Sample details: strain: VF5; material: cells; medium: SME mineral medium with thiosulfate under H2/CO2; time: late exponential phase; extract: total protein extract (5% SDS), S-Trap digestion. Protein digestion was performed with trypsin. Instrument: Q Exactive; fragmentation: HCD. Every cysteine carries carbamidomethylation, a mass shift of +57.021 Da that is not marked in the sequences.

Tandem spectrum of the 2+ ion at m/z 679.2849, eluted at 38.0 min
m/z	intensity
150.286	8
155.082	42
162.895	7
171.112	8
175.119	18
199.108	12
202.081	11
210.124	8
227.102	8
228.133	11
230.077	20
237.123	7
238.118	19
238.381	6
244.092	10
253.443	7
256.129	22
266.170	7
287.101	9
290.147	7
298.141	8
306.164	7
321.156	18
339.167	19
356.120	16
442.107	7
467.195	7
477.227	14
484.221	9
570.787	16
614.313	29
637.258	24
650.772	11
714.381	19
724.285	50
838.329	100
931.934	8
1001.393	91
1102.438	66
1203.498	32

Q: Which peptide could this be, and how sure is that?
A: GPTTYNSCGNMR (prob. 99%)

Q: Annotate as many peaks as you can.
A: y1 175.119, y2 306.164, y4 477.227, y5 637.258, y6 724.285, y7 838.329, y8 1001.393, y9 1102.438, y10 1203.498, y11^2+ 650.772, b2 155.082, b3 256.129, b3-H2O 238.118, b4-H2O 339.167, a3 228.133, PT-CO internal 171.112, PT internal 199.108, NS internal 202.081